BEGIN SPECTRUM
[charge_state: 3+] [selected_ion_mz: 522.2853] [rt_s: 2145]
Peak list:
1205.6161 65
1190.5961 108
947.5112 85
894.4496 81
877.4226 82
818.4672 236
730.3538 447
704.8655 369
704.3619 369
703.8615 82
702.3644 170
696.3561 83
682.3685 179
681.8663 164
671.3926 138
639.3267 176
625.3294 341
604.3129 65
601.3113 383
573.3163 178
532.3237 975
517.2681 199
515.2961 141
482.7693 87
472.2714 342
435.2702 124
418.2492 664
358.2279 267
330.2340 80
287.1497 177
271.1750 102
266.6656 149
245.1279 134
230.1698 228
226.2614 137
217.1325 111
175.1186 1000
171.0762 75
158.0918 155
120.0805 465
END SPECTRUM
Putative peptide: [TMT6plex]-QNEEFRPFIR
Est. probability: 0.99
Calculated mass: 1563.8361 Da
Matched intensity: 77%
Bond coverage: 9 of 9
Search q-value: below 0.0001
Observed mass: 1563.834 Da
Ion assignments: immonium F (120.08) | y1-NH3 (158.09) | y1 (175.12) | internal-PF-CO (217.13) | intact tag (230.17) | internal-PF (245.13) | y4²⁺ (266.67) | y2-NH3 (271.18) | a1 (330.23) | b1 (358.23) | y6²⁺ (418.25) | y3 (435.27) | b2 (472.27) | y7²⁺ (482.77) | y4-NH3 (515.30) | b6²⁺ (517.27) | y4 (532.32) | a3 (573.32) | b3 (601.31) | y9²⁺ (604.31) | b8²⁺ (639.33) | y5-NH3 (671.39) | a4 (702.36) | b4 (730.35) | y6-NH3 (818.47) | b5 (877.42) | y7-NH3 (947.51) | y9-NH3 (1190.60)

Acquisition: The sample derives from Homo sapiens. Sample details: strain: SaOS-2; material: osteosarcoma cells; tmt mix: MST4 overexpression and empty vector control, three replicates each. Protease for the digest: trypsin. MS/MS on Orbitrap Fusion, fragmentation by HCD.